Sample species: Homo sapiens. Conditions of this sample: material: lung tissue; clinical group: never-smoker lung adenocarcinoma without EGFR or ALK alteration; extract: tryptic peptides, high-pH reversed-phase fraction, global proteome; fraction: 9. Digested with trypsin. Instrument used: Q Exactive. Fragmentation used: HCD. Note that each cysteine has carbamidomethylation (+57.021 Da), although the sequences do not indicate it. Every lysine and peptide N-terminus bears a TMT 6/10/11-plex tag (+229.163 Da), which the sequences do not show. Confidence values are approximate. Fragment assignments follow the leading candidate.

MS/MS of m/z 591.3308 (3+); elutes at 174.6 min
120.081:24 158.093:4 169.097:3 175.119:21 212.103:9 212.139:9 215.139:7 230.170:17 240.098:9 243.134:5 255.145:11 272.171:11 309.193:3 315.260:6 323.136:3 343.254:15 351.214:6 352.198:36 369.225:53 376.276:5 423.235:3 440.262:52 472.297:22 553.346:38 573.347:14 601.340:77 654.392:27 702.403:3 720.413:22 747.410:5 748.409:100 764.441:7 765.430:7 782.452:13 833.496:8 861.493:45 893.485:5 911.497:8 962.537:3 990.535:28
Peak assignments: 175.119 = y1; 272.171 = y2; 369.225 = y3; 440.262 = y4; 553.346 = y5; 654.392 = y6; 782.452 = y7; 911.497 = y8; 343.254 = b1; 472.297 = b2; 601.340 = b3; 748.409 = b4; 861.493 = b5; 990.535 = b6; 158.093 = y1-NH3; 255.145 = y2-NH3; 351.214 = y3-H2O; 352.198 = y3-NH3; 423.235 = y4-NH3; 764.441 = y7-H2O; 765.430 = y7-NH3; 893.485 = y8-H2O; 315.260 = a1; 573.347 = a3; 720.413 = a4; 833.496 = a5; 962.537 = a6; 169.097 = int. AP; 215.139 = int. TL; 243.134 = int. LE; 120.081 = imm(F); 230.170 = intact tag
Best hit: IEEFLEQTLAPPR
Confidence in the match: 99%
Other possibilities: none close
Elemental formula: C78[13C]4H131N18[15N]O24 | Monoisotopic mass: 1770.9719 Da | Species: Homo sapiens